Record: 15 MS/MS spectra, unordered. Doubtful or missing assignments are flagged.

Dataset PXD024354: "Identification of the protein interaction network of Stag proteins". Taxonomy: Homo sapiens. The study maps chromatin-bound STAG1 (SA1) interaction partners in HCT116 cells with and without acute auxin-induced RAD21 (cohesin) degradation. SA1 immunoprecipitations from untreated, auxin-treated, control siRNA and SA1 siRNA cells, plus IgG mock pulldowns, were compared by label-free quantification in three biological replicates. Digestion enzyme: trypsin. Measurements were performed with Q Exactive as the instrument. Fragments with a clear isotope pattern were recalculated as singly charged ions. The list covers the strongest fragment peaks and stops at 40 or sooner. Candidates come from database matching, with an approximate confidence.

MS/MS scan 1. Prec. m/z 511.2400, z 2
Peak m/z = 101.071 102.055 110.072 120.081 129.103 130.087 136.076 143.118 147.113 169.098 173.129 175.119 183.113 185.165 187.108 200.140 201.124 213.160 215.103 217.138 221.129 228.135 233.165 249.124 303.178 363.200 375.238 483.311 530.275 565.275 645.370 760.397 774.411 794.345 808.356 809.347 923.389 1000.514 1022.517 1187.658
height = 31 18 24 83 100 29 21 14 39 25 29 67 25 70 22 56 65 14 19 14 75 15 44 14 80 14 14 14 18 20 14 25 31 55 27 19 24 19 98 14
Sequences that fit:
1. NLGQMDTSR (fairly confident)
Molecular formula: C39H68N14O16S
Error: -0.4 ppm
Explained intensity: 17%
Taxon: Homo sapiens
Neutral mass: 1020.465 Da
Matched peaks: Imm-Q 101.071 | y1 175.119 | a2 200.140 | b2 228.135 | y3 363.200 | y7 794.345

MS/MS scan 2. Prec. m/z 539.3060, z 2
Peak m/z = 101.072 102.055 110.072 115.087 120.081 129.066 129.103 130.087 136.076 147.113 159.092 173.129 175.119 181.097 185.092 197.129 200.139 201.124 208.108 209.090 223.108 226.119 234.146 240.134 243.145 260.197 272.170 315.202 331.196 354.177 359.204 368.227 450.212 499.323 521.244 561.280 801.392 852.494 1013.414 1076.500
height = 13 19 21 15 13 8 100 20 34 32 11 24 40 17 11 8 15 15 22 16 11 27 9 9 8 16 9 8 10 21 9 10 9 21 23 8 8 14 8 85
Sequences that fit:
1. QPPQQPAAKI (fairly confident)
Molecular formula: C48H80N14O14
Error: -0.4 ppm
Explained intensity: 19%
Taxon: Homo sapiens
Neutral mass: 1076.597 Da
Matched peaks: a1 101.072 | b2-H2O 208.108 | b2-NH3 209.090 | b2 226.119 | y2 260.197 | y5 499.323 | b5-H2O 561.280 | b8-NH3 801.392 | y8 852.494

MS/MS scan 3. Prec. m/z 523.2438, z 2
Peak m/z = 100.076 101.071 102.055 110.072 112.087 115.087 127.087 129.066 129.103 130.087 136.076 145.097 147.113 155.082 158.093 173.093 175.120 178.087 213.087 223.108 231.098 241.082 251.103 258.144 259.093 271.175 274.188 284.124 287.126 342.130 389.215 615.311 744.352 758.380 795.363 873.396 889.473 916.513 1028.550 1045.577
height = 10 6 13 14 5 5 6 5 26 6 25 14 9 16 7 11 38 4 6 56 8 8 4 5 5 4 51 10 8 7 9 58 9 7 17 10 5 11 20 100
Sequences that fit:
1. ATEEPEDVR (confident)
Molecular formula: C42H68N12O19
Error: +0.6 ppm
Explained intensity: 41%
Taxon: Homo sapiens
Neutral mass: 1044.473 Da
Matched peaks: Imm-E 102.055 | Imm-R-NH3 112.087 | a2 145.097 | b2-H2O 155.082 | y1-NH3 158.093 | b2 173.093 | y1 175.120 | y2 274.188 | b3-H2O 284.124 | PED internal 342.130 | y3 389.215 | y5 615.311 | y6 744.352 | y7 873.396

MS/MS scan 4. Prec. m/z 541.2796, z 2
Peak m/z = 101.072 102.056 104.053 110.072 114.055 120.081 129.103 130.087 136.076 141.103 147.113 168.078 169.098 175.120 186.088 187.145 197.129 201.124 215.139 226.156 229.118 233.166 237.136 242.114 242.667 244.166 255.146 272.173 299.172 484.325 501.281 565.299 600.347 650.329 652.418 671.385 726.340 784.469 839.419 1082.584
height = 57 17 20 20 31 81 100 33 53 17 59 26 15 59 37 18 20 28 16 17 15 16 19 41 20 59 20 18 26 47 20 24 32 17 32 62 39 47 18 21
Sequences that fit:
1. QTSSIFEAAK (tentative)
Neutral mass: 1080.545 Da
Matched peaks: a1 101.072 | Imm-E 102.056 | Imm-F 120.081 | y1-H2O 129.103 | y1-NH3 130.087 | y1 147.113 | y2-NH3 201.124 | y5 565.299

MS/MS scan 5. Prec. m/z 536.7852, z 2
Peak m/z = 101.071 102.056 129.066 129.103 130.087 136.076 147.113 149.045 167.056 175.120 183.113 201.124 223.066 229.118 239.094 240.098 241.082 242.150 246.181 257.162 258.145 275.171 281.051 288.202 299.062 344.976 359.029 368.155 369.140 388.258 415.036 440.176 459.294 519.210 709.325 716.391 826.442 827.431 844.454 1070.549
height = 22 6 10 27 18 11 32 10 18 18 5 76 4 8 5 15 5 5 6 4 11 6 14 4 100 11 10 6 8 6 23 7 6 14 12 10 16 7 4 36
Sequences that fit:
1. DIQEQALQK (confident)
Molecular formula: C45H77N13O17
Error: -0.2 ppm
Explained intensity: 42%
Taxon: Homo sapiens
Neutral mass: 1071.556 Da
Matched peaks: Imm-Q 101.071 | Imm-E 102.056 | y1-H2O 129.103 | y1-NH3 130.087 | y1 147.113 | a2 201.124 | b2 229.118 | y2-H2O 257.162 | y2-NH3 258.145 | y2 275.171 | y3 388.258 | y4 459.294 | y6 716.391 | y7-H2O 826.442 | y7-NH3 827.431 | y7 844.454

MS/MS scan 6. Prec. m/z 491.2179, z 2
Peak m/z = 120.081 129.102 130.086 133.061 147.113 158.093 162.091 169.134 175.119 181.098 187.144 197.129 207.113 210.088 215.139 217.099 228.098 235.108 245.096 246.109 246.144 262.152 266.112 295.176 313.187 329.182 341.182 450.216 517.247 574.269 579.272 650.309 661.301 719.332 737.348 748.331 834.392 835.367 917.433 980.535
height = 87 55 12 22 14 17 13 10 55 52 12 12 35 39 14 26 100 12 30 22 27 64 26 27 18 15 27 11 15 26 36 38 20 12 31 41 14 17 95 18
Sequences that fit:
1. M[+15.9949]PSASTESR (confident)
Molecular formula: C37H64N12O17S
Error: -2.1 ppm
Explained intensity: 41%
Taxon: Homo sapiens
Neutral mass: 980.421 Da
Matched peaks: y1-NH3 158.093 | y1 175.119 | b2-CH4SO 181.098 | a2 217.099 | SAS-H2O internal 228.098 | b2 245.096 | SAS internal 246.109 | y2 262.152 | y5 579.272 | y6 650.309 | y7-H2O 719.332 | y7 737.348 | y8 834.392

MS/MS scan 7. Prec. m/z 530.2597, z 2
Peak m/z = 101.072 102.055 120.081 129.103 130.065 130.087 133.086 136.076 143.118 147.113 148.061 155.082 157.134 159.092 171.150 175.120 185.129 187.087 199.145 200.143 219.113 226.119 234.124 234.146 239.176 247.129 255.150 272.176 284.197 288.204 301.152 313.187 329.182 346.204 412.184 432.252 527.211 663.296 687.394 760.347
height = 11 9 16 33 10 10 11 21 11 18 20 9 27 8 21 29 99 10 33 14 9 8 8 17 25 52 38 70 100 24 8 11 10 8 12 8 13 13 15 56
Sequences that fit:
1. WIPGAADDSK (fairly confident)
Molecular formula: C47H70N12O16
Error: +1.5 ppm
Explained intensity: 28%
Taxon: Homo sapiens
Neutral mass: 1058.505 Da
Matched peaks: y1-H2O 129.103 | y1-NH3 130.087 | y1 147.113 | Imm-W 159.092 | PGA internal 226.119 | y2 234.146 | a2 272.176 | PGAAD internal 412.184 | PGAADD internal 527.211 | y7 663.296 | y8 760.347

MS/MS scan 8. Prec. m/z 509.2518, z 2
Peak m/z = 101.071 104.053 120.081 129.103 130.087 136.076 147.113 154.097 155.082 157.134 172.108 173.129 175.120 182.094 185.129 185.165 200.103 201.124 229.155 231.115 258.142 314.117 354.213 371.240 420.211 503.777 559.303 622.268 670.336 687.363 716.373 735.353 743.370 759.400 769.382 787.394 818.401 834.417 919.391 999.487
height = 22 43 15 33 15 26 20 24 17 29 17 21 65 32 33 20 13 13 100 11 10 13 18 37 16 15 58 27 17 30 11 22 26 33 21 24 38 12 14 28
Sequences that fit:
1. QAMQGMPVR (confident)
Molecular formula: C41H72N14O12S2
Error: -0.5 ppm
Explained intensity: 39%
Taxon: Homo sapiens
Neutral mass: 1016.489 Da
Matched peaks: a1 101.071 | Imm-M 104.053 | a2 172.108 | y1 175.120 | b2-H2O 182.094 | b2 200.103 | b3-NH3 314.117 | y3-NH3 354.213 | y3 371.240 | y5 559.303 | y6-NH3 670.336 | y6 687.363 | y7 818.401

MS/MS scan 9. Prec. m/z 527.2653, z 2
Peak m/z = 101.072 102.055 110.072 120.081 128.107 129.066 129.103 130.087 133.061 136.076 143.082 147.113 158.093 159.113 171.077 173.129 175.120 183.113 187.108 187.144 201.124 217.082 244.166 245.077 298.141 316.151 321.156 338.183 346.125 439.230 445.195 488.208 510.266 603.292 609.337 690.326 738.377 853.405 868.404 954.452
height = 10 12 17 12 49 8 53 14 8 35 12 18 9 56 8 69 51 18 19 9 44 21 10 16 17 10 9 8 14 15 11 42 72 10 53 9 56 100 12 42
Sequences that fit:
1. VTDEVATYR (confident)
Molecular formula: C45H72N12O17
Error: +2.1 ppm
Explained intensity: 65%
Taxon: Homo sapiens
Neutral mass: 1052.516 Da
Matched peaks: Imm-E 102.055 | Imm-Y 136.076 | y1-NH3 158.093 | a2 173.129 | y1 175.120 | b2-H2O 183.113 | b2 201.124 | TD internal 217.082 | DE internal 245.077 | b3-H2O 298.141 | b3 316.151 | y2-NH3 321.156 | y2 338.183 | TDE internal 346.125 | y3 439.230 | b4 445.195 | y4 510.266 | y5 609.337 | y6 738.377 | y7 853.405 | y8 954.452

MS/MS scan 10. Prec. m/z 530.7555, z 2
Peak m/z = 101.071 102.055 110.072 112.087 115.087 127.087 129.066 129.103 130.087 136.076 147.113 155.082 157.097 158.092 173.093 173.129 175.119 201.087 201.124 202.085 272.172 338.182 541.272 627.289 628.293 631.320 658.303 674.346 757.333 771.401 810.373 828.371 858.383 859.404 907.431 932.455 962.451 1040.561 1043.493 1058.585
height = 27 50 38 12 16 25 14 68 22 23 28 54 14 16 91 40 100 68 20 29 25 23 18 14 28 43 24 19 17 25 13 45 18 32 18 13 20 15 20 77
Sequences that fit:
1. NSDIGQAAER (fairly confident)
Molecular formula: C41H69N15O18
Error: +1.8 ppm
Explained intensity: 23%
Taxon: Homo sapiens
Neutral mass: 1059.496 Da
Matched peaks: Imm-Q 101.071 | Imm-E 102.055 | Imm-R-NH3 112.087 | y1-NH3 158.092 | y1 175.119 | b2 202.085 | y6 631.320 | b8 757.333

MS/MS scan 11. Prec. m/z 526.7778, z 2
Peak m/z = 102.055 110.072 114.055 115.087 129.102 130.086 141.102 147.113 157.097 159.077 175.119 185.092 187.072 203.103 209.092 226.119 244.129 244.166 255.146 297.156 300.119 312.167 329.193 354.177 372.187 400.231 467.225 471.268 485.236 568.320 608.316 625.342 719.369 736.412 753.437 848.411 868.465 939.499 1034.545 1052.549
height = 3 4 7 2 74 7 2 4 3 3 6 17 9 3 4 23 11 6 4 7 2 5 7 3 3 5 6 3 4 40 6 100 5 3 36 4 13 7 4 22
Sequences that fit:
1. [+42.0106]-AADKGPAAGPR (confident)
Molecular formula: C44H73N15O15
Error: -0.0 ppm
Explained intensity: 74%
Taxon: Homo sapiens
Neutral mass: 1051.541 Da
Matched peaks: b1 114.055 | a2 157.097 | AD-CO internal 159.077 | y1 175.119 | b2 185.092 | AD internal 187.072 | GPA internal 226.119 | DK internal 244.129 | y2-NH3 255.146 | GPAA internal 297.156 | b3 300.119 | y3-NH3 312.167 | y3 329.193 | ADKG internal 372.187 | y4 400.231 | b5-H2O 467.225 | y5 471.268 | b5 485.236 | y6 568.320 | y7-NH3 608.316 | y7 625.342 | y8-NH3 736.412 | y8 753.437 | y9 868.465 | y10 939.499 | parent 1052.549

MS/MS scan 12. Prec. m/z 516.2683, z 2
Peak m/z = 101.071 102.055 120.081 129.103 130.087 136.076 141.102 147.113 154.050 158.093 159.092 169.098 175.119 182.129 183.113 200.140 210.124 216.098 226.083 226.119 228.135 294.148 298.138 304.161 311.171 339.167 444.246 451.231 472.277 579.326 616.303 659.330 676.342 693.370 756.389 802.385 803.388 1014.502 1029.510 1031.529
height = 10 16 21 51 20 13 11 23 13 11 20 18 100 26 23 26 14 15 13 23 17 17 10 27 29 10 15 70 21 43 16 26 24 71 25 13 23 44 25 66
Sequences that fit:
1. [-17.0265]-QNINKFER (confident)
Molecular formula: C45H70N14O14
Error: +2.4 ppm
Explained intensity: 48%
Taxon: Homo sapiens
Neutral mass: 1030.522 Da
Matched peaks: Imm-Q 101.071 | Imm-E 102.055 | Imm-F 120.081 | y1-NH3 158.093 | y1 175.119 | b2 226.083 | y2 304.161 | a3 311.171 | b3 339.167 | y3 451.231 | y4 579.326 | y5-NH3 676.342 | y5 693.370 | parent 1031.529

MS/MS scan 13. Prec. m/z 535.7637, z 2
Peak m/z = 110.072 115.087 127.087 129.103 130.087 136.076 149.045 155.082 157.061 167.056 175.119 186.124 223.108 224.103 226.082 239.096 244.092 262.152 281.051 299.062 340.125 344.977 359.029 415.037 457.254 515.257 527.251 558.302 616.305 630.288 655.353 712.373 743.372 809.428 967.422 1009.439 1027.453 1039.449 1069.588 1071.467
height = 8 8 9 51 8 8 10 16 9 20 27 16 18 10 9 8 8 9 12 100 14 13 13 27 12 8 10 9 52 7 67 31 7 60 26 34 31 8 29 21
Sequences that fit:
1. SSSPGPTGQPR (confident)
Molecular formula: C43H71N15O17
Error: -2.2 ppm
Explained intensity: 28%
Taxon: Homo sapiens
Neutral mass: 1069.513 Da
Matched peaks: b2-H2O 157.061 | y1 175.119 | b3-H2O 244.092 | y4 457.254 | parent-NH3^2 527.251 | y5 558.302 | y6 655.353 | y7 712.373 | y8 809.428

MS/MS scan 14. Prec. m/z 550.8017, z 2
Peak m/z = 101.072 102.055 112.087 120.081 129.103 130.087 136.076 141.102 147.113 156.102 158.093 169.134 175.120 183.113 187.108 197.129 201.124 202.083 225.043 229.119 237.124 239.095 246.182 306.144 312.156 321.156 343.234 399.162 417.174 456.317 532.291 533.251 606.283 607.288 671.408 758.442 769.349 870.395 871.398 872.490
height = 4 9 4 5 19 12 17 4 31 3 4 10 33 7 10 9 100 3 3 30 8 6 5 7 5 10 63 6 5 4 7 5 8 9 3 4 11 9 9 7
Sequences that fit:
1. VENSNTIPVK (confident)
Molecular formula: C47H81N13O17
Error: +1.4 ppm
Explained intensity: 62%
Taxon: Homo sapiens
Neutral mass: 1099.589 Da
Matched peaks: Imm-E 102.055 | y1-H2O 129.103 | y1-NH3 130.087 | y1 147.113 | PV-CO internal 169.134 | PV internal 197.129 | a2 201.124 | NS internal 202.083 | b2 229.119 | y2 246.182 | y3 343.234 | NSNT internal 417.174 | y4 456.317 | y6 671.408 | y7 758.442 | y8 872.490

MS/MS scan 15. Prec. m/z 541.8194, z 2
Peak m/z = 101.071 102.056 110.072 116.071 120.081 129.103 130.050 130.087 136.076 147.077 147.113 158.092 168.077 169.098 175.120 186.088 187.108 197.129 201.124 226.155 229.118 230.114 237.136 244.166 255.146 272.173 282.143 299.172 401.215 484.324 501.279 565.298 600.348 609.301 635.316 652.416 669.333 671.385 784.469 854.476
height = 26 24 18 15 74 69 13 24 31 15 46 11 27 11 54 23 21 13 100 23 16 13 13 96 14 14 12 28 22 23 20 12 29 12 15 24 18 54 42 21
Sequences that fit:
1. QGIIAVTQPR (confident)
Molecular formula: C47H83N15O14
Error: -0.1 ppm
Explained intensity: 31%
Taxon: Homo sapiens
Neutral mass: 1081.624 Da
Matched peaks: a1 101.071 | a2 158.092 | b2-H2O 168.077 | y1 175.120 | b2 186.088 | y2-NH3 255.146 | y2 272.173 | b3-NH3 282.143 | b3 299.172 | y4 501.279 | y5 600.348 | y6 671.385 | y7 784.469